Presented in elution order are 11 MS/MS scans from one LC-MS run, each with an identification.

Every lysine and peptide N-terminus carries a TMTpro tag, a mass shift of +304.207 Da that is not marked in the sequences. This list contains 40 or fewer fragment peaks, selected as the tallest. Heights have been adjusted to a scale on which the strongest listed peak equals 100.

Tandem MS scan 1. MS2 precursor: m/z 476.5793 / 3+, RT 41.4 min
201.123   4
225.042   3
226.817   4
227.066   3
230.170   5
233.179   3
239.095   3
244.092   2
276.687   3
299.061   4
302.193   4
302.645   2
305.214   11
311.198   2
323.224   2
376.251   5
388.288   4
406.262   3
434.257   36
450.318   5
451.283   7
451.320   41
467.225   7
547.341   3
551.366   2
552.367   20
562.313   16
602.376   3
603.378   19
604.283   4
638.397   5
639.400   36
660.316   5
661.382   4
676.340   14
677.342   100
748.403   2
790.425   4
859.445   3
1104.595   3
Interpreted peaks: y3 +YER = 467.23, y4 +H = 604.28, y4++ = 302.65, b1 +E = 434.26, b2 +L = 547.34, b3 +N = 661.38, a1 = 406.26, tag ion = 305.21
Candidate: ELNYHYER (fairly confident)
Calculated mass: 1426.7166 Da | Order not shown by the fragments: Y6-R8

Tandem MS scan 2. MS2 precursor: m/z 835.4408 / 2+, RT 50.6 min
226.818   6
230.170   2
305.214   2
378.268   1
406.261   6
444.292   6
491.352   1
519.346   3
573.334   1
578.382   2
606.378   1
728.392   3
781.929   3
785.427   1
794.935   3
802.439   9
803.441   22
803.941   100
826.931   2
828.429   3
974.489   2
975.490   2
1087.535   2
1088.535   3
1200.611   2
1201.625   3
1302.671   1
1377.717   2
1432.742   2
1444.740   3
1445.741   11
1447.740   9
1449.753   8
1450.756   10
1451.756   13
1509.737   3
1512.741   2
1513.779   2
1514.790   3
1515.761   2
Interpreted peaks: y4 = 444.29, y5 +E = 573.33, y7 +QT = 802.44, b1 +T = 406.26, b2 +I = 519.35, b3 +S = 606.38, y10-CH4SO = 1087.54, a1 = 378.27, a2 = 491.35, a3 = 578.38, prec-CH4SO++ = 803.44, prec-NH3++ = 826.93, tag ion = 305.21
Candidate: TISM(ox)DQTEGLVR (fairly confident)
Calculated mass: 1668.8677 Da | Order not shown by the fragments: M4-D5, Q6-T7, G9-R12

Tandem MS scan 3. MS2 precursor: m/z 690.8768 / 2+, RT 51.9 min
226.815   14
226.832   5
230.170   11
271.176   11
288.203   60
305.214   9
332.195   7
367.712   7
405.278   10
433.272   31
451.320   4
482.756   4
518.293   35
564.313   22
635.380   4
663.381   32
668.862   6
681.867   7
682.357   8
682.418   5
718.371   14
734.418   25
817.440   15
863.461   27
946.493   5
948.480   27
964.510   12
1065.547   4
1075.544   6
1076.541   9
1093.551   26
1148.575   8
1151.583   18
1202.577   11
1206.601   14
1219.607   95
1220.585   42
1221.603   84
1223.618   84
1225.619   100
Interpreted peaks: y2 +LR = 288.20, y4 +TE = 518.29, y6 +AE = 718.37, y7 +V = 817.44, y8 +M = 948.48, b1 +Q = 433.27, b2 +M = 564.31, b3 +V = 663.38, b4 +A = 734.42, b5 +E = 863.46, b6 +T = 964.51, b7 +E = 1093.55, y2-NH3 = 271.18, b6-H2O = 946.49, b7-H2O = 1075.54, a1 = 405.28, prec-H2O++ = 681.87, prec-NH3++ = 682.36, tag ion = 305.21
Candidate: QMVAETELR (confident)
Calculated mass: 1379.7403 Da | Order not shown by the fragments: L8-R9

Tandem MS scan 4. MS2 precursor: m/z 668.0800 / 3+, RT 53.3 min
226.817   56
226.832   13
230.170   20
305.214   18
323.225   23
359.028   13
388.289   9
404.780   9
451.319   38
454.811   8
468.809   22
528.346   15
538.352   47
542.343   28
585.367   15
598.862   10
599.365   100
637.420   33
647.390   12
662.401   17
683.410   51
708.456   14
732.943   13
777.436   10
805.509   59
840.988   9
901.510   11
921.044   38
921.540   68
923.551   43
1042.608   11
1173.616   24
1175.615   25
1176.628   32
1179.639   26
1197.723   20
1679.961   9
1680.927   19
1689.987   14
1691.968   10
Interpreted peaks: y1 +K = 451.32, y2 +S = 538.35, y3 +V = 637.42, y4 +A = 708.46, y5 +P = 805.51, b2++ +KA = 404.78, b3++ +Q = 468.81, b4++ +F = 542.34, b5 +N = 1197.72, b5++ = 599.37, b7++ +PA = 683.41, b8++ +V = 732.94, prec-NH3+++ = 662.40, tag ion = 305.21
Candidate: KAQFNPAVSK (confident)
Calculated mass: 2001.2193 Da | Order not shown by the fragments: K1-A2

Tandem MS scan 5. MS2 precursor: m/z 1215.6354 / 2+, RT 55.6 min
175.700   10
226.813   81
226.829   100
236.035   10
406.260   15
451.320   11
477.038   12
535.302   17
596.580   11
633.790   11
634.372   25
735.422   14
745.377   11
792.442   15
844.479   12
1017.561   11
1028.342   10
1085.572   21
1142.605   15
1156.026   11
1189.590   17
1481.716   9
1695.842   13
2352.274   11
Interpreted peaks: y1 +K = 451.32, y4 +YTE = 844.48, y7 +PGS = 1085.57, y8 +G = 1142.61, y15 = 1695.84, b1 +T = 406.26, b2 +E = 535.30, b3 +V = 634.37, b4 +T = 735.42, b5 +G = 792.44, b8 +PGA = 1017.56, b10 +GD = 1189.59
Candidate: TEVTGPGAGDVGPGSYTEK (confident)
Calculated mass: 2429.2571 Da | Order not shown by the fragments: P6-A8, G9-D10, P13-S15, Y16-E18

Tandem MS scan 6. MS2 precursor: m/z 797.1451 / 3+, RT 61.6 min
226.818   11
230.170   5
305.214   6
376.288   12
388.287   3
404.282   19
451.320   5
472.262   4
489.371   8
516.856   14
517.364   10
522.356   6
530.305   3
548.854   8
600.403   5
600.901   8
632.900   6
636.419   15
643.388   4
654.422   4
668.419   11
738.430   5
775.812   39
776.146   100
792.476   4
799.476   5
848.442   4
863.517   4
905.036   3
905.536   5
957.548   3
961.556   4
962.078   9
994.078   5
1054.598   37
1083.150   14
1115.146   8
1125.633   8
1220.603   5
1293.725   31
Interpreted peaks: y6 = 530.31, y7 +I = 643.39, y9 +GV = 799.48, y11 +GT = 957.55, y12 +P = 1054.60, y13 +A = 1125.63, y15 +PA = 1293.73, y16++ +K = 863.52, b1 +V = 404.28, b2 +I = 517.36, b4++ +M(ox)K = 548.85, b6++ +PA = 632.90, b7++ +A = 668.42, b3-CH4SO = 600.40, a1 = 376.29, a2 = 489.37, prec-CH4SO+++ = 775.81, tag ion = 305.21, prec-CH4SO+++ iso1 = 776.15
Candidate: VIM(ox)KPAAPGTGVIAGGAVR (confident)
Calculated mass: 2388.4172 Da | Order not shown by the fragments: P5-A6, G9-T10, G11-V12, A14-R19

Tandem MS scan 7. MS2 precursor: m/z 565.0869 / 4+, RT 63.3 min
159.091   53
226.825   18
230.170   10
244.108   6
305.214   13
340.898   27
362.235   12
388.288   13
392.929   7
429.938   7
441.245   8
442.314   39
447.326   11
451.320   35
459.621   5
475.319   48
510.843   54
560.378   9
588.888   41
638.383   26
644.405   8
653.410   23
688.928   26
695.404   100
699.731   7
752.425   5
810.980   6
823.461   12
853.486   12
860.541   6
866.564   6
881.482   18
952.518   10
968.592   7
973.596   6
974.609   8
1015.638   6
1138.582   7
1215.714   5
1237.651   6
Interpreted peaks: y1 +K = 451.32, y2++ +K = 442.31, y3++ +H = 510.84, y3+++ = 340.90, y4++ +V = 560.38, y5++ +G = 588.89, y5+++ = 392.93, y6++ +E = 653.41, y7++ +A = 688.93, y7+++ = 459.62, b1 +G = 362.24, b2 +L = 475.32, b3 +Y = 638.38, b4 +G = 695.40, b5 +W = 881.48, b6 +A = 952.52, b8 +EG = 1138.58, b9 +V = 1237.65, y6-H2O++ = 644.41, a2 = 447.33, a5 = 853.49, int GW = 244.11, imm(W) = 159.09, tag ion = 305.21
Candidate: GLYGWAEGVHKK (confident)
Calculated mass: 2256.3201 Da | Order not shown by the fragments: none

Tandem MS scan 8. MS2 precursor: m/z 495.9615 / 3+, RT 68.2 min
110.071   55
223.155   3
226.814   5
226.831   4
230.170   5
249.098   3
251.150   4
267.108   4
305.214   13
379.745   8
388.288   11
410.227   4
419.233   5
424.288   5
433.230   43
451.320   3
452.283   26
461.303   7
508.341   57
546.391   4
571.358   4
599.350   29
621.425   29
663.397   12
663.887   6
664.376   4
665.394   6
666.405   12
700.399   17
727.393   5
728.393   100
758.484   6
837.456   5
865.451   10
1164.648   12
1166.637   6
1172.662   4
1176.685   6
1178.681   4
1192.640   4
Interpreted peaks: y2 +KG = 508.34, y3 +L = 621.43, y4 +H = 758.48, y4++ = 379.75, b1 +F = 452.28, b2 +F = 599.35, b3 +E = 728.39, b4 +H = 865.45, b4++ = 433.23, a1 = 424.29, a2 = 571.36, a3 = 700.40, a4 = 837.46, int HL-CO = 223.16, int EH-H2O = 249.10, int HL = 251.15, int EH = 267.11, int LK = 546.39, imm(H) = 110.07, tag ion = 305.21
Candidate: FFEHLKG (confident)
Calculated mass: 1484.8637 Da | Order not shown by the fragments: K6-G7

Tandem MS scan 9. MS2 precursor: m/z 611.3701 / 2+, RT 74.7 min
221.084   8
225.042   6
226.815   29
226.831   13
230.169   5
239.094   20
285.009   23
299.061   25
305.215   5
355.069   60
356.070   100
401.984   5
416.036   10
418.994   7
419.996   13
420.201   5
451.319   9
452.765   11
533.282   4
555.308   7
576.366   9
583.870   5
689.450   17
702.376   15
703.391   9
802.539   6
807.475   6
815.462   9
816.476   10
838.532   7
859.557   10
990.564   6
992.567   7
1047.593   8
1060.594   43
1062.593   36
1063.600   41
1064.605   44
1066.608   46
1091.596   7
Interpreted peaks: y4 = 420.20, y5 +L = 533.28, y7 +GI = 703.39, y8 +L = 816.48, b3 +TLG = 576.37, b4 +I = 689.45, b5 +L = 802.54, b6 +G = 859.56, tag ion = 305.22
Candidate: TLGILGMGR (fairly confident)
Calculated mass: 1220.7236 Da | Order not shown by the fragments: M7-R9

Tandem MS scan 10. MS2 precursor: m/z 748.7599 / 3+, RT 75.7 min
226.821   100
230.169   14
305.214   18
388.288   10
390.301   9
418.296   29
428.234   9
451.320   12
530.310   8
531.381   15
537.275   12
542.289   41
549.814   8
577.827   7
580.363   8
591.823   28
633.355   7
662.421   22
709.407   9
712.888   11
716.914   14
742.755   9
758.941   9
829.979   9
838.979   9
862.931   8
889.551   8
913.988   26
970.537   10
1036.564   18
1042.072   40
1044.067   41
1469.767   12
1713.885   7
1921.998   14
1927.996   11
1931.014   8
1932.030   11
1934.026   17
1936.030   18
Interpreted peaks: y4 = 537.28, y6++ +KE = 549.81, y9 +NQE = 1469.77, y11 +ML = 1713.89, y12++ +L = 913.99, b1 +L = 418.30, b2 +L = 531.38, b3 +M = 662.42, b5 +LN = 889.55, a1 = 390.30, prec-H2O+++ = 742.76, tag ion = 305.21
Candidate: LLMLNQEKENFTR (confident)
Calculated mass: 2243.2593 Da | Order not shown by the fragments: Q6-E7, K8-E9, N10-R13

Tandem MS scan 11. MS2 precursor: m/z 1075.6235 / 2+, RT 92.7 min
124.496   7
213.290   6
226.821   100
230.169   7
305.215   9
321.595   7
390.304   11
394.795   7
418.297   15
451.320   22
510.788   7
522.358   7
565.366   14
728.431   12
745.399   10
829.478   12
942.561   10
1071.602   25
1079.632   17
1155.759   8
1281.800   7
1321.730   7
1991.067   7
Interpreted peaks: y1 +K = 451.32, y2 +A = 522.36, y7 = 1079.63, b1 +L = 418.30, b2 +F = 565.37, b3 +Y = 728.43, b4 +T = 829.48, b5 +L = 942.56, b6 +E = 1071.60, a1 = 390.30, tag ion = 305.22
Candidate: LFYTLEPAFELAK (confident)
Calculated mass: 2149.2320 Da | Order not shown by the fragments: P7-L11

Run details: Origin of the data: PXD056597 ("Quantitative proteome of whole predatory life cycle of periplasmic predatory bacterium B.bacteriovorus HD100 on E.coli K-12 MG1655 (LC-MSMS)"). The sample originates from Bdellovibrio bacteriovorus HD100. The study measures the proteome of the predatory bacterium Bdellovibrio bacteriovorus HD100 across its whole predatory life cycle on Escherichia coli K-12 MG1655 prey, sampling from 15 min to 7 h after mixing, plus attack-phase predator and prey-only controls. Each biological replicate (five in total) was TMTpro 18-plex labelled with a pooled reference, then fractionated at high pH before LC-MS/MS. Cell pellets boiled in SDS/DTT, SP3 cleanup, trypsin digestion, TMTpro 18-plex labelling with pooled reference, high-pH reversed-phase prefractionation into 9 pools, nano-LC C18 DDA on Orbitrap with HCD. Peptides were generated by digestion with trypsin. Acquisition instrument: Orbitrap Fusion Lumos.